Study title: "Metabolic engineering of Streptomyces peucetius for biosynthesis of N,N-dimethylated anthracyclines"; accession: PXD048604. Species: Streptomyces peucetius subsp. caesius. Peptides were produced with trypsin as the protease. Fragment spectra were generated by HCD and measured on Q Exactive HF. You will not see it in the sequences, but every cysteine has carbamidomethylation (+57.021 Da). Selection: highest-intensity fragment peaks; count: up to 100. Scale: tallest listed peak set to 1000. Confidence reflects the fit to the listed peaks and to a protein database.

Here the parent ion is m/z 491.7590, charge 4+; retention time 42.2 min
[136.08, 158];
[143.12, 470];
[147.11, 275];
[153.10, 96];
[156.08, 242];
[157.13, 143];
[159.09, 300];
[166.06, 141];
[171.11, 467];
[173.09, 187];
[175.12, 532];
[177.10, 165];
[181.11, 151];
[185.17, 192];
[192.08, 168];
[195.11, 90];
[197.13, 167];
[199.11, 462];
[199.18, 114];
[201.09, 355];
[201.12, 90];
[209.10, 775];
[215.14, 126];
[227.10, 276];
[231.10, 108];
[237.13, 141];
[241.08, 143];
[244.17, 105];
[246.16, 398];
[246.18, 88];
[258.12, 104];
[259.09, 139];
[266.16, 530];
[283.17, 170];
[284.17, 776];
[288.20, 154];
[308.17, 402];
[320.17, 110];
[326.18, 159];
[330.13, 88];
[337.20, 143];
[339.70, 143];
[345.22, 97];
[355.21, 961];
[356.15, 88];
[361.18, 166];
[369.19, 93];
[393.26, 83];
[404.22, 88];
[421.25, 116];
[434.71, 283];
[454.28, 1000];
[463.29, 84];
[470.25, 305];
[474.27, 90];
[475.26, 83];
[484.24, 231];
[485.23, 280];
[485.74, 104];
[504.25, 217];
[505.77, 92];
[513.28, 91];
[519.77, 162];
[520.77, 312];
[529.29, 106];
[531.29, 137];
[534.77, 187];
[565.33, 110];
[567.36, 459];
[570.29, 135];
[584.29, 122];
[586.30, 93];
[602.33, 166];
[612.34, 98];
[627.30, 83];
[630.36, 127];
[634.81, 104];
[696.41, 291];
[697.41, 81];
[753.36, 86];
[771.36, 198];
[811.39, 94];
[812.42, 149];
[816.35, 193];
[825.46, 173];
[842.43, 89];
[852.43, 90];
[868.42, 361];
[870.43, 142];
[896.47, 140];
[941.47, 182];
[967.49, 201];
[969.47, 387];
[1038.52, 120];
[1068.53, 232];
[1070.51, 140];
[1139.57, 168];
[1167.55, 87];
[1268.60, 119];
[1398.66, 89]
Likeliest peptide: TPEEVRAEGVAEELVAHK (99%)
Modifications: none
Formula: C84H138N24O30
Calculated monoisotopic mass: 1963.0011 Da
Protein match: Glucose-6-phosphate isomerase (pgi, A0ABY6IHD2)
Taxon: Streptomyces peucetius
Precursor neutral mass: 1963.007 Da
Matched peaks: 454.28 (y4), 355.21 (y3), 284.17 (y2), 266.16 (y2-H2O), 171.11 (a2), 199.11 (b2), 567.36 (y5), 308.17 (int VAH), 969.47 (b9), 470.25 (y13^3), 696.41 (y6), 485.23 (b9^2), 147.11 (y1), 1068.53 (b10), 534.77 (b10^2), 941.47 (a9), 825.46 (y7), 1139.57 (b11), 339.70 (y6-H2O^2), 337.20 (y3-H2O), 896.47 (y8), 570.29 (b11^2), 1268.60 (b12), 421.25 (int LVAH), 634.81 (b12^2), 330.13 (int AEE), 404.22 (y7-H2O^2), 356.15 (int PEE)